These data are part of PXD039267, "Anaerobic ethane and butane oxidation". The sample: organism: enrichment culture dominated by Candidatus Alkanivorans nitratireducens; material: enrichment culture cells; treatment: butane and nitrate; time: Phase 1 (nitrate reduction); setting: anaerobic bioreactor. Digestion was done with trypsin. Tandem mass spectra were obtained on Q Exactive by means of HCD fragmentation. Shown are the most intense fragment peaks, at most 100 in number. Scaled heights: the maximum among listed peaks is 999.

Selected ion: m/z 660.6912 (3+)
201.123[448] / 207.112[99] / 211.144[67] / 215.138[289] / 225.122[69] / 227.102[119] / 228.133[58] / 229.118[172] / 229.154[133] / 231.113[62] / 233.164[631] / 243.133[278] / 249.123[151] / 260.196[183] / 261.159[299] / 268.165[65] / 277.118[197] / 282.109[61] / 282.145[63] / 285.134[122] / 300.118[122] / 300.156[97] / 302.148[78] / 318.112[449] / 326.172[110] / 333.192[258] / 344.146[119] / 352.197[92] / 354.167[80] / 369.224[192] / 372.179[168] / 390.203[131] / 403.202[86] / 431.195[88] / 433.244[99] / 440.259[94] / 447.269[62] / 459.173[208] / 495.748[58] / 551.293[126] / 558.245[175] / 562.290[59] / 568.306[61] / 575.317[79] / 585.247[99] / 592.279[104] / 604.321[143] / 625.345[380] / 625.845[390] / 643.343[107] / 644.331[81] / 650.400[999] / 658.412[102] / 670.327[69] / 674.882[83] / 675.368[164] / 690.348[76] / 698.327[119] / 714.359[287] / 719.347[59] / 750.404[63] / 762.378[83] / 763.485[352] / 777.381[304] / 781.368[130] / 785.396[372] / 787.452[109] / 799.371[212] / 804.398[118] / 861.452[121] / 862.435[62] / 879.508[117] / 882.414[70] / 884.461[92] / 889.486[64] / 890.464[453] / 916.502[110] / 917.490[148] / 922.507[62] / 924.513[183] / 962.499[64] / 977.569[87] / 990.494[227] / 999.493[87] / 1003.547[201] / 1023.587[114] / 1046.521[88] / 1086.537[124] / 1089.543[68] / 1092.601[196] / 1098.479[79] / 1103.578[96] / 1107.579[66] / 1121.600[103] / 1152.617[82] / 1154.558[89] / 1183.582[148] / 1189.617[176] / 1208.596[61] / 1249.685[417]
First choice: LFELEVPEIHDGLVEIK
ID confidence: 0.99
Elemental formula: C92H146N20O28; Error: -4.9 ppm; Intensity explained: 22%; Bond coverage: 11 of 16; Order not fixed by the main ion series: L1-F2, L4-E5, I9-H10, L13-E15
Interpreted peaks: 233.16 [a2], 1249.69 [y11], 625.85 [y11(2+) 13C], 625.35 [y11(2+)], 261.16 [b2], 260.20 [y2], 1189.62 [b10-H2O], 917.49 [b16(2+)], 604.32 [b10(2+)], 390.20 [b3], 1023.59 [y9], 658.41 [y6], 674.88 [y12(2+)], 1152.62 [y10], 690.35 [b12(2+)], 568.31 [y10-NH3(2+)]